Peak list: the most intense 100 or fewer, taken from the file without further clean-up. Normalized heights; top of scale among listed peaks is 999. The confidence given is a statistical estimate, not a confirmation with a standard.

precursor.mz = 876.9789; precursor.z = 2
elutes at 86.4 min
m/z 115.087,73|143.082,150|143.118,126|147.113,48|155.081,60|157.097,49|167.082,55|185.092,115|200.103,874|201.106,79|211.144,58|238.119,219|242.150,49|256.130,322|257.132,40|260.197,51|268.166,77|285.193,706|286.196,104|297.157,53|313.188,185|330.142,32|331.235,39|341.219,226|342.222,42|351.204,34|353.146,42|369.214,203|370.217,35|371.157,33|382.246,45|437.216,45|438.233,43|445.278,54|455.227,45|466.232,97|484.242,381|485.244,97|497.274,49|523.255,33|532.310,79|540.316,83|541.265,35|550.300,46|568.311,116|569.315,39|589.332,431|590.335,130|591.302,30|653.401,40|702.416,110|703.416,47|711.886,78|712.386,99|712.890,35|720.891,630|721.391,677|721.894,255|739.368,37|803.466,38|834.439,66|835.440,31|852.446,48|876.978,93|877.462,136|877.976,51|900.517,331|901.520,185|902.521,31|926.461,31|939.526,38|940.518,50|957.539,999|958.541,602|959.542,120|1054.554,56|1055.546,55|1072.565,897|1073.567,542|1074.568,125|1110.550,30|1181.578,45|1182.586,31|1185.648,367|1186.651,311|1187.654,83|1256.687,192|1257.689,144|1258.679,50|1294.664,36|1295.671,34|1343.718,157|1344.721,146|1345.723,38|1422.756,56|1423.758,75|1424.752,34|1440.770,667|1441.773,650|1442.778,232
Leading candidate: AAGLPSAIDGPTIGSNALK
Posterior probability: 0.99
Elemental formula: C76H129N21O26; Precursor error: +0.8 ppm; Explained intensity: 90%; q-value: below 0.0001; Observed mass: 1751.943 Da
Labelled peaks:
mz,ion
115.087,a2
143.082,b2
147.113,y1
155.081,internal GP
157.097,internal PS-CO
167.082,internal PS-H2O
185.092,internal PS
200.103,b3
201.106,b3 13C
211.144,internal LP
238.119,internal PSA-H2O
242.150,internal AGL
256.130,internal PSA
257.132,internal PSA 13C
260.197,y2
268.166,internal GLP
285.193,a4
286.196,a4 13C
313.188,b4
330.142,internal GSNA
331.235,y3
369.214,internal LPSA
370.217,internal LPSA 13C
371.157,internal DGPT
445.278,y4
484.242,internal PSAID
485.244,internal PSAID 13C
497.274,b6
532.310,y5
540.316,a7
541.265,internal PSAIDG
550.300,b7-H2O
568.311,b7
569.315,b7 13C
589.332,y6
590.335,y6 13C
702.416,y7
703.416,y7 13C
711.886,y15-H2O++
712.386,y15-H2O++ 13C
712.890,y15-H2O++ 13C2
720.891,y15++
721.391,y15++ 13C
721.894,y15++ 13C2
803.466,y8
876.978,p++
900.517,y9
901.520,y9 13C
902.521,y9 13C2
939.526,y10-H2O
940.518,y10-NH3
957.539,y10
958.541,y10 13C
959.542,y10 13C2
1054.554,y11-H2O
1072.565,y11
1073.567,y11 13C
1074.568,y11 13C2
1185.648,y12
1186.651,y12 13C
1187.654,y12 13C2
1256.687,y13
1257.689,y13 13C
1343.718,y14
1344.721,y14 13C
1345.723,y14 13C2
1422.756,y15-H2O
1423.758,y15-NH3
1424.752,y15-NH3 13C
1440.770,y15
1441.773,y15 13C
1442.778,y15 13C2

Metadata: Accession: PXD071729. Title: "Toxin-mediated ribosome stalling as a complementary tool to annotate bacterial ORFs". The sample is from Mycobacterium tuberculosis H37Rv. Cleaved with trypsin. For these measurements the instrument was Orbitrap Eclipse.